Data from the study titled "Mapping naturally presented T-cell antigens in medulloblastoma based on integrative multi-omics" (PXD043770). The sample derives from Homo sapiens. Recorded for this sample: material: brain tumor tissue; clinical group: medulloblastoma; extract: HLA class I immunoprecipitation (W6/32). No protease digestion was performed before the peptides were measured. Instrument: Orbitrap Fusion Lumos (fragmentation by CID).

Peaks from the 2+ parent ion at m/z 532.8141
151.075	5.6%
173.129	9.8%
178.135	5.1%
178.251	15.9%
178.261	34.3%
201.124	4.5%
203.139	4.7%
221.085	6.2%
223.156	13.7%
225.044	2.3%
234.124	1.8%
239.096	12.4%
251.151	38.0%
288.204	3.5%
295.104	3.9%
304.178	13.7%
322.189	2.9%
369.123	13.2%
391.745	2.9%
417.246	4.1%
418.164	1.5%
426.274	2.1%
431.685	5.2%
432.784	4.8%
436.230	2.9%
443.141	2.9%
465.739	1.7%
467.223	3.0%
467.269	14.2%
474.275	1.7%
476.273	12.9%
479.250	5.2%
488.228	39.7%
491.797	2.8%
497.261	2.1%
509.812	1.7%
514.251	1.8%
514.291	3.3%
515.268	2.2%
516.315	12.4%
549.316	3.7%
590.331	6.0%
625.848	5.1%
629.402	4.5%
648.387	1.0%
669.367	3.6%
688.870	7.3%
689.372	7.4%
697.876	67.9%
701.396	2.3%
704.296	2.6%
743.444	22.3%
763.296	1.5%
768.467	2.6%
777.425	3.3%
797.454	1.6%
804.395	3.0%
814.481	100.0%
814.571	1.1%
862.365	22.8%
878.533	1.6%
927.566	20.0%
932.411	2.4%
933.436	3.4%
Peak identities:
m/z 814.481: y7
m/z 251.151: b2
m/z 743.444: y6
m/z 927.566: y8
m/z 467.269: b8^2+
m/z 304.178: b3-H2O
m/z 223.156: a2
m/z 516.315: y4
m/z 629.402: y5
m/z 417.246: y3
m/z 549.316: b5
m/z 288.204: y2
m/z 777.425: b7
m/z 436.230: b4
m/z 322.189: b3
m/z 797.454: y7-NH3
m/z 648.387: b6
Peptide matches:
1. HLANIVERL	almost certain
PTMs: none; Molecular formula: C47H81N15O13; Calculated monoisotopic mass: 1063.6138 Da; Precursor error: -0.2 ppm; Share of listed intensity explained: 42%; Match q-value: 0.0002; Order not fixed by the main ion series: none